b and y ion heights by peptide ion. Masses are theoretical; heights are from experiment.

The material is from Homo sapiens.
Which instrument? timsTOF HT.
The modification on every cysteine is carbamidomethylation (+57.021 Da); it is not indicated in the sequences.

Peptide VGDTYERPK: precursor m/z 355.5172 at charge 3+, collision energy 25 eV
244.1656 25 y2
346.6899 57 y5++
373.1718 24 b4
400.2667 38 y3
483.2380 45 y8++
529.3093 73 y4
692.3726 100 y5
793.4203 57 y6
908.4472 31 y7

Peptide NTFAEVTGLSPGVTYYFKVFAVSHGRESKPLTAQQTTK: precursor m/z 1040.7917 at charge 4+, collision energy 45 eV
363.1663 49 b3
434.2034 100 b4
494.2771 20 y9++
563.2460 20 b5
601.8406 16 y11++
662.3144 85 b6
763.3621 24 b7
777.4101 32 y7
820.3835 28 b8
884.9686 34 y16++
933.4677 34 b9
934.5029 19 y17++
987.5469 29 y9
1020.4996 20 b10
1093.0898 31 y20++
1157.1373 34 y21++
1444.2587 52 y25++
1570.8300 23 y28++

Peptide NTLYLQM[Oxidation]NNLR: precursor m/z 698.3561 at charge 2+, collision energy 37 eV
216.0979 37 b2
329.1819 49 b3
402.2459 89 y3
492.2453 48 b4
516.2889 25 y4
663.3243 52 y5
791.3829 100 y6
904.4669 66 y7
1067.5303 63 y8
1180.6143 32 y9
1221.5933 21 b10

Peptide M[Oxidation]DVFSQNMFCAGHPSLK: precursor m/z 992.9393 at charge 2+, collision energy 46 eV
263.0696 57 b2
362.1380 100 b3
444.2816 64 y4
509.2065 66 b4
581.3406 85 y5
638.3621 50 y6
709.3992 49 y7
724.2971 45 b6
838.3400 26 b7
869.4298 50 y8
1016.4982 50 y9
1261.5817 64 y11

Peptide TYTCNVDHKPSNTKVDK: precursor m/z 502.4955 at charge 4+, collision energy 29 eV
444.7429 100 y8++
489.3031 30 y4
560.2480 42 b9++
577.3198 69 y10++
590.3508 27 y5
741.3890 42 y13++
791.4258 45 y7
888.4785 55 y8
1153.6324 28 y10

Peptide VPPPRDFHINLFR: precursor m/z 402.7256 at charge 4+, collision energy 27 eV
435.2714 56 y3
549.3143 37 y4
609.3306 100 y9++
657.8569 94 y10++
662.3984 72 y5
706.3833 100 y11++

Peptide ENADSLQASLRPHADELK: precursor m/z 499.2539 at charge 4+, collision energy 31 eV
575.3035 74 y5
583.3198 97 y10++
618.8384 100 y11++
682.8677 91 y12++
782.9257 66 y14++
809.4152 39 y7
1165.6324 68 y10
1236.6696 42 y11

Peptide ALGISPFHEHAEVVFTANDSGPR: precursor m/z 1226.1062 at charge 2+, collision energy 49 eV
272.1717 81 y2
329.1932 35 y3
355.2340 28 b4
416.2252 100 y4
442.2660 43 b5
531.2521 47 y5
645.2951 95 y6
686.3872 32 b7
716.3322 58 y7
817.3799 53 y8
823.4461 70 b8
952.4887 55 b9
964.4483 65 y9
1063.5167 58 y10
1089.5476 39 b10
1160.5847 34 b11
1162.5851 27 y11
1289.6273 26 b12
1291.6277 35 y12
1362.6648 26 y13
1388.6957 20 b13
1487.7642 29 b14
1499.7238 52 y14
1628.7664 51 y15

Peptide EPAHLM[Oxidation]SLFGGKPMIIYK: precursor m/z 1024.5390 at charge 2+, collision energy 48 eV
423.2602 61 y3
435.1987 91 b4
536.3442 94 y4
548.2827 60 b5
695.3181 60 b6
764.4375 68 y6
895.4342 29 b8
949.5540 39 y8
1006.5754 100 y9
1099.5240 49 b10
1153.6438 41 y10
1284.6405 91 b12

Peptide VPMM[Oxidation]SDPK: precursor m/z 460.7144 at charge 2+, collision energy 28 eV
244.1656 56 y2
328.1689 37 b3
677.2633 100 b6
724.3004 51 y6
821.3532 47 y7

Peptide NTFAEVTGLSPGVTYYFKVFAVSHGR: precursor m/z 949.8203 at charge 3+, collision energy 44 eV
216.0979 18 b2
363.1663 24 b3
434.2034 21 b4
456.2314 70 y4
500.7880 51 y9++
563.2460 100 b5
626.3369 20 y6
662.3144 19 b6
737.3855 35 y12++
763.3621 25 b7
773.4053 14 y7
787.9094 26 y13++
820.3835 17 b8
865.9543 34 y15++
872.4737 14 y8
914.4807 54 y16++
933.4677 15 b9
957.9967 48 y17++
1000.5687 31 y9
1014.5387 36 y18++
1020.4996 23 b10
1043.0494 98 y19++
1093.5732 77 y20++
1143.1075 59 y21++
1147.6371 39 y10
1207.6288 42 y22++
1243.1473 43 y23++
1316.6815 22 y24++
1574.8114 21 y13

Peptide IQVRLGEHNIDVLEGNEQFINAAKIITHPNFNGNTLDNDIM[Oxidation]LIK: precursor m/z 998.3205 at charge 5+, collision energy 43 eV
467.2669 100 b8++
524.2883 91 b9++
580.8304 50 b10++
633.4004 26 y5
638.3439 99 b11++
687.8781 88 b12++
744.4201 87 b13++
748.4274 83 y6
796.4676 48 b7
808.9414 58 b14++
917.9538 39 y16++
933.5265 34 b8
977.4972 69 y8
1023.0242 65 b18++
1090.5813 41 y9
1093.5492 37 y19++
1096.5583 46 b19++
1191.6289 44 y10
1214.1387 71 y21++
1285.1758 45 y23++
1508.8143 26 b27++

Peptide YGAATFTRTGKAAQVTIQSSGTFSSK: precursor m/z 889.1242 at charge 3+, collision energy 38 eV
292.1292 87 b3
613.3198 100 b12++
713.3464 64 y7
762.4019 61 b15++
800.3785 48 y8
812.9257 59 b16++
869.4678 75 b17++
928.4371 92 y9
977.0131 38 b19++
1041.5211 36 y10
1142.5688 45 y11